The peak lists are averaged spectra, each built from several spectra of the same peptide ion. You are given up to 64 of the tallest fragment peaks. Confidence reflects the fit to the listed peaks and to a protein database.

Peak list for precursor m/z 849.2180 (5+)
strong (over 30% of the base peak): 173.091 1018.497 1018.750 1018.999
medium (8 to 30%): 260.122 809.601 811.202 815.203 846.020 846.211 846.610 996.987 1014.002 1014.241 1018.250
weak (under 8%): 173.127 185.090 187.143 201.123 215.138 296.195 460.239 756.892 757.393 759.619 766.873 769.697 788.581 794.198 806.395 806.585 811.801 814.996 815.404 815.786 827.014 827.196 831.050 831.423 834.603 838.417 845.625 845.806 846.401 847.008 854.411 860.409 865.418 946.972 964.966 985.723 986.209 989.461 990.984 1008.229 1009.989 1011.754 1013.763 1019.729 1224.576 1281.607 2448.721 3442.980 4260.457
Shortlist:
1) LTVDKSRWQQGNVFSC(cam)SVMHEALHNHYTQKSLSLSPG 60%
Annotation:
| m/z | ion |
|---|---|
| 173.091 | y2+ |
| 187.143 | a2+ |
| 215.138 | b2+ |
| 260.122 | y3+ |
| 296.195 | b3-H2O+ |
| 460.239 | y5+ |
| 756.892 | b13++ |
| 757.393 | b13++ 13C |
| 806.395 | y35^5 |
| 806.585 | y35^5 13C |
| 845.625 | parent-H2O^5 |
| 845.806 | parent-NH3^5 |
| 846.020 | parent-NH3^5 13C |
| 846.211 | parent-NH3^5 13C2 |
| 846.401 | parent-NH3^5 13C3 |
| 854.411 | b22+++ |
| 865.418 | b15-NH3++ |
| 1009.989 | y18++ |

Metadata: Acquired with HCD fragmentation.